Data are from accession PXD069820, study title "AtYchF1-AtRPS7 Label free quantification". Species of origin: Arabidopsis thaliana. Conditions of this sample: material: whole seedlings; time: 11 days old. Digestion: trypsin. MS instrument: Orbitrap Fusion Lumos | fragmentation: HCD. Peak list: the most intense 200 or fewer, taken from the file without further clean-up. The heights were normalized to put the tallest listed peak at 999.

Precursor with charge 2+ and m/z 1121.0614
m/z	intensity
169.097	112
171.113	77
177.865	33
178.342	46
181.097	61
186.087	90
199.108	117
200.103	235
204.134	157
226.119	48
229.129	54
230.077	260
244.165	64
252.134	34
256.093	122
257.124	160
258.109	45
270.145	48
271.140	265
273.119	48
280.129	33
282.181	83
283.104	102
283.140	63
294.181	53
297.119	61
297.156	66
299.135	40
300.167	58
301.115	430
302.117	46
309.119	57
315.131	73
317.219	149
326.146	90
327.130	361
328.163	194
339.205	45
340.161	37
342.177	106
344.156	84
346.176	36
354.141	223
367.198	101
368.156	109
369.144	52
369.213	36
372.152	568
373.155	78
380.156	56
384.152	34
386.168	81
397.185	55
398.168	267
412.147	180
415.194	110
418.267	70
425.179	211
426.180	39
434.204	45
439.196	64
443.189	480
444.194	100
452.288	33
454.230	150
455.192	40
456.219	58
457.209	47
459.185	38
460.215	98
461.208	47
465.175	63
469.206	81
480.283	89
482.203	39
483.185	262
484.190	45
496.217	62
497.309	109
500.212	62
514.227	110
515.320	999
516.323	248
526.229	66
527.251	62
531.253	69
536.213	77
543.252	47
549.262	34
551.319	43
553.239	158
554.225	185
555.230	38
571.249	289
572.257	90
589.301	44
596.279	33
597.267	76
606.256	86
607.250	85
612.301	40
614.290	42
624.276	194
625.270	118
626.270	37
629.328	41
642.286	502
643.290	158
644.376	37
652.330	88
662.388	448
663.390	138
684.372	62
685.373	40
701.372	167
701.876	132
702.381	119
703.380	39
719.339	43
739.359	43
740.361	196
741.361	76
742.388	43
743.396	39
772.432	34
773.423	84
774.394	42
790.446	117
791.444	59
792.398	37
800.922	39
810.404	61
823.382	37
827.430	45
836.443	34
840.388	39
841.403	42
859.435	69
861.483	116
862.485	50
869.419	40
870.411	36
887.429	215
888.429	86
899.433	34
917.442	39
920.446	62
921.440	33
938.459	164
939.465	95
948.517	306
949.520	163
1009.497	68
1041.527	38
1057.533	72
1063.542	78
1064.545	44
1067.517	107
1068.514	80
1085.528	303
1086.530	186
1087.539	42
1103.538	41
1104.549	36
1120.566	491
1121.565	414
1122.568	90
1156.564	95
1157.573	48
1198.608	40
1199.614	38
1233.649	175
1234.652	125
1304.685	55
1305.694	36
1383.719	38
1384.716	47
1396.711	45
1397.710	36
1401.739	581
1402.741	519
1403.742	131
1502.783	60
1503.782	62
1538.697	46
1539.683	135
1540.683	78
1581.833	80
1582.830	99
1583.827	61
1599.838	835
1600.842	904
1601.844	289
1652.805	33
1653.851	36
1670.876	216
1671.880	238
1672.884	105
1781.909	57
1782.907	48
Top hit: DGGAAAQAPTPAIGDSAQFPTLGK
Certainty: 99%
Molecular formula: C97H153N27O34; Theoretical neutral mass: 2240.1073 Da; Precursor error: +0.4 ppm; Explained intensity: 63%; Backbone bonds with an ion: 19 of 23; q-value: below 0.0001; Precursor neutral mass: 2240.108 Da; Order not fixed by the main ion series: D1-G3, I13-G14, G23-K24
Peak labels:
ion	m/z
y5	515.320
y16 M+1	1600.842
y16	1599.838
y14	1401.739
b5	372.152
y14 M+1	1402.741
b8	642.286
b6	443.189
y6	662.388
b4	301.115
y9	948.517
b7	571.249
y16 M+2	1601.844
internal-AAQ	271.140
b3	230.077
y5 M+1	516.323
y17 M+1	1671.880
internal-AQ	200.103
b5-H2O	354.141
y17	1670.876
b6-H2O	425.179
b8-H2O	624.276
b7-NH3	554.225
y12	1233.649
y14^2	701.372
y9 M+1	949.520
internal-GGAA	257.124
b7-H2O	553.239
b8 M+1	643.290
y2	204.134
internal-PAIGD	454.230
y3	317.219
y6 M+1	663.390
y14^2 M+1	701.876
y14 M+2	1403.742
y12 M+1	1234.652
y14^2 M+2	702.381
internal-PT	199.108
y7	790.446
y8	861.483
internal-AP	169.097
a6	415.194
y5-H2O	497.309
internal-AAAQ	342.177
y17 M+2	1672.884
b4-H2O	283.104
internal-APTP	367.198
b6 M+1	444.194
y16-H2O M+1	1582.830
internal-GGA	186.087
b7 M+1	572.257
internal-PTPAI	480.283
a5	344.156
y7-NH3	773.423
internal-PAI	282.181
y16-H2O	1581.833
b5 M+1	373.155
y10	1063.542
internal-IG	171.113
y4	418.267
internal-QAP	297.156
y15 M+1	1503.782
y16-H2O M+2	1583.827
internal-PT-H2O	181.097
y15	1502.783
y7 M+1	791.444
y18-NH3	1781.909
y13	1304.685
y8 M+1	862.485
y18-NH3 M+1	1782.907
internal-APT	270.145
a4	273.119
y14-NH3	1384.716
a7	543.252
b4 M+1	302.117
y17-NH3^2	827.430
internal-SAQF	434.204
internal-PAIG	339.205
y10 M+1	1064.545
a8	614.290
b10	840.388
b6-H2O M+1	426.180
b7-NH3 M+1	555.230
y14-H2O	1383.719
y6-H2O	644.376
y17-NH3	1653.851
internal-FPT	346.176
y13 M+1	1305.694
internal-PTLG	369.213
y7-H2O	772.432
internal-APT-H2O	252.134